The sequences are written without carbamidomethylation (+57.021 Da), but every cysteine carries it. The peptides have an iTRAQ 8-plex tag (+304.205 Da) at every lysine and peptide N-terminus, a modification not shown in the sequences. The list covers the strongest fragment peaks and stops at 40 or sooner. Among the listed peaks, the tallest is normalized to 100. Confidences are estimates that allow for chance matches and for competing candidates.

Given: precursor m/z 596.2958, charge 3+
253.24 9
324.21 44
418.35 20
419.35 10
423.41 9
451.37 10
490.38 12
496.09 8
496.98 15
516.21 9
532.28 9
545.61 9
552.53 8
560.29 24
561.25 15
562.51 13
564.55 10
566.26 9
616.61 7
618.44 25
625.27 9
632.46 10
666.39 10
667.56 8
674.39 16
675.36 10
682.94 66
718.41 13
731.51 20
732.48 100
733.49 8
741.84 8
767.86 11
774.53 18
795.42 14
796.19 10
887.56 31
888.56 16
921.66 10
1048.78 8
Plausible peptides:
#1 NAQLNM[+15.9949]EQDVAPH - 99%
PTMs: oxidation on M6
Matched intensity: 54%
Backbone bonds with an ion: 9 of 12
Observed mass: 1785.866 Da
Ions assigned:
253.24 9 y2
324.21 44 y3
418.35 20 ?
419.35 10 ?
423.41 9 y4 or b5^2
451.37 10 ?
490.38 12 b2
496.09 8 ?
496.98 15 b6^2
516.21 9 ?
532.28 9 ?
545.61 9 ?
552.53 8 b7-H2O^2
560.29 24 ?
561.25 15 ?
562.51 13 ?
564.55 10 ?
566.26 9 ?
616.61 7 b8-H2O^2
618.44 25 b3
625.27 9 b8^2
632.46 10 ?
666.39 10 y6
667.56 8 ?
674.39 16 ?
675.36 10 ?
682.94 66 b9^2
718.41 13 ?
731.51 20 b4
732.48 100 b10^2
733.49 8 ?
741.84 8 ?
767.86 11 b11^2
774.53 18 ?
795.42 14 y7
796.19 10 ?
887.56 31 ?
888.56 16 ?
921.66 10 ?
1048.78 8 ?

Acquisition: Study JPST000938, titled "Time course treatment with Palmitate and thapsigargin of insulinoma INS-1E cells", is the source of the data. The sample comes from Rattus rattus. Conditions of this sample: material: INS-1E insulinoma cells; strain: INS-1E. Enzymatic digestion was performed using trypsin. Instrument: LTQ Orbitrap Velos; fragmentation: CID. Fragment masses are of low resolution, good to about 0.5 m/z.